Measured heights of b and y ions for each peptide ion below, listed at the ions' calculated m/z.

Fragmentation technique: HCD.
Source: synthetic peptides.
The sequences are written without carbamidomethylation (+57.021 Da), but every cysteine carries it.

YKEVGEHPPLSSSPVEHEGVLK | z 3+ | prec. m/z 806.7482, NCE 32
x=147.113 y=22 = y1
x=292.166 y=34 = b2
x=416.287 y=28 = y4
x=421.208 y=31 = b3
x=504.280 y=43 = y9++
x=545.329 y=22 = y5
x=682.388 y=32 = y6
x=788.422 y=100 = y15++
x=811.431 y=24 = y7
x=843.400 y=55 = b7
x=1007.552 y=69 = y9
x=1064.039 y=45 = y20++
x=1268.648 y=23 = y12
x=1478.785 y=28 = y14
x=1575.838 y=46 = y15

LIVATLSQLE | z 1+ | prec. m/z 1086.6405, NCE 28
x=148.060 y=9 = y1
x=227.175 y=31 = b2
x=261.145 y=17 = y2
x=326.244 y=34 = b3
x=389.203 y=20 = y3
x=397.281 y=32 = b4
x=476.235 y=31 = y4
x=498.329 y=100 = b5
x=589.319 y=23 = y5
x=611.413 y=66 = b6
x=690.367 y=34 = y6
x=698.445 y=27 = b7
x=761.404 y=72 = y7
x=826.503 y=51 = b8
x=860.472 y=28 = y8
x=939.587 y=51 = b9

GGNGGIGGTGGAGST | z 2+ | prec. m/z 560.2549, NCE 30
x=115.050 y=5 = b2
x=120.066 y=100 = y1
x=207.098 y=34 = y2
x=229.093 y=26 = b3
x=264.119 y=5 = y3
x=286.115 y=23 = b4
x=343.136 y=12 = b5
x=392.178 y=12 = y5
x=449.199 y=11 = y6
x=456.220 y=12 = b6
x=550.247 y=10 = y7
x=607.268 y=11 = y8
x=664.290 y=33 = y9
x=785.354 y=9 = b11
x=913.412 y=11 = b13
x=1000.444 y=7 = b14

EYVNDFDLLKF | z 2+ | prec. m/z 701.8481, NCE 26
x=166.086 y=23 = y1
x=293.113 y=60 = b2
x=294.181 y=89 = y2
x=392.182 y=11 = b3
x=407.265 y=18 = y3
x=506.261 y=4 = y8++
x=520.349 y=13 = y4
x=555.795 y=14 = y9++
x=619.309 y=4 = b10++
x=621.251 y=4 = b5
x=635.376 y=19 = y5
x=637.327 y=4 = y10++
x=768.320 y=2 = b6
x=782.445 y=25 = y6
x=883.347 y=4 = b7
x=897.472 y=33 = y7
x=996.431 y=7 = b8
x=1011.515 y=100 = y8
x=1109.515 y=8 = b9
x=1110.583 y=64 = y9
x=1237.610 y=1 = b10
x=1273.646 y=2 = y10

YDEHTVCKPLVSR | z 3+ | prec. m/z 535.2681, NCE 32
x=175.119 y=5 = y1
x=262.151 y=5 = y2
x=279.098 y=8 = b2
x=286.182 y=31 = y5++
x=323.627 y=1 = b5++
x=350.229 y=2 = y6++
x=361.219 y=18 = y3
x=408.140 y=1 = b3
x=430.245 y=4 = y7++
x=474.303 y=19 = y4
x=479.779 y=2 = y8++
x=530.303 y=10 = y9++
x=545.199 y=5 = b4
x=565.750 y=1 = b9++
x=571.356 y=100 = y5
x=598.832 y=10 = y10++
x=622.292 y=1 = b10++
x=646.247 y=10 = b5
x=663.353 y=6 = y11++
x=699.451 y=6 = y6
x=720.867 y=13 = y12++
x=745.315 y=9 = b6
x=859.482 y=8 = y7
x=905.346 y=8 = b7
x=958.550 y=4 = y8
x=1033.441 y=2 = b8
x=1059.598 y=4 = y9

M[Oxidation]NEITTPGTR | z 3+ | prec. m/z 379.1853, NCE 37
x=175.119 y=100 = y1
x=215.624 y=28 = y4++
x=262.086 y=64 = b2
x=276.167 y=14 = y2
x=333.188 y=79 = y3
x=391.128 y=58 = b3
x=430.241 y=48 = y4

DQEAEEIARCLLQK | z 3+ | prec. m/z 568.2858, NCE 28
x=147.113 y=5 = y1
x=244.093 y=28 = b2
x=275.171 y=3 = y2
x=373.135 y=5 = b3
x=388.255 y=2 = y3
x=409.239 y=1 = y6++
x=444.173 y=1 = b4
x=444.758 y=5 = y7++
x=501.300 y=5 = y8++
x=565.821 y=14 = y9++
x=630.342 y=22 = y10++
x=661.370 y=1 = y5
x=665.861 y=54 = y11++
x=730.382 y=100 = y12++
x=794.412 y=1 = y13++
x=817.471 y=1 = y6
x=888.508 y=1 = y7
x=1001.592 y=1 = y8

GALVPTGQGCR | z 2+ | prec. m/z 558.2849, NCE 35
x=129.066 y=5 = b2
x=175.119 y=16 = y1
x=242.150 y=62 = b3
x=341.218 y=6 = b4
x=388.179 y=27 = y7++
x=392.171 y=3 = y3
x=437.714 y=3 = y8++
x=520.230 y=2 = y4
x=577.251 y=8 = y5
x=678.299 y=8 = y6
x=775.352 y=100 = y7
x=874.420 y=5 = y8

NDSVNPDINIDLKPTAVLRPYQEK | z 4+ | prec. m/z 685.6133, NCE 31
x=147.113 y=12 = y1
x=230.077 y=68 = b2
x=276.155 y=9 = y2
x=317.109 y=25 = b3
x=416.178 y=5 = b4
x=530.221 y=4 = b5
x=553.314 y=14 = y14+++
x=591.009 y=3 = y15+++
x=629.023 y=7 = y16+++
x=651.364 y=60 = y11++
x=664.330 y=11 = y5
x=666.718 y=15 = y17+++
x=705.060 y=10 = y18+++
x=715.412 y=18 = y12++
x=737.411 y=100 = y19+++
x=771.954 y=17 = y13++
x=775.425 y=28 = y20+++
x=779.413 y=5 = b21+++
x=820.431 y=25 = y6
x=829.467 y=40 = y14++
x=854.431 y=3 = b16++
x=886.009 y=22 = y15++
x=943.031 y=38 = y16++
x=999.573 y=16 = y17++
x=1032.584 y=12 = y8
x=1057.086 y=16 = y18++
x=1103.621 y=5 = y9
x=1105.613 y=28 = y19++
x=1162.634 y=7 = y20++
x=1168.616 y=4 = b21++
x=1204.668 y=3 = y10
x=1301.721 y=47 = y11

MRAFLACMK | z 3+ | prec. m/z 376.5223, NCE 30
x=147.113 y=63 = y1
x=278.153 y=53 = y2
x=288.149 y=22 = b2
x=359.186 y=31 = b3
x=438.184 y=39 = y3
x=506.254 y=100 = b4
x=509.221 y=90 = y4
x=619.338 y=19 = b5
x=622.305 y=14 = y5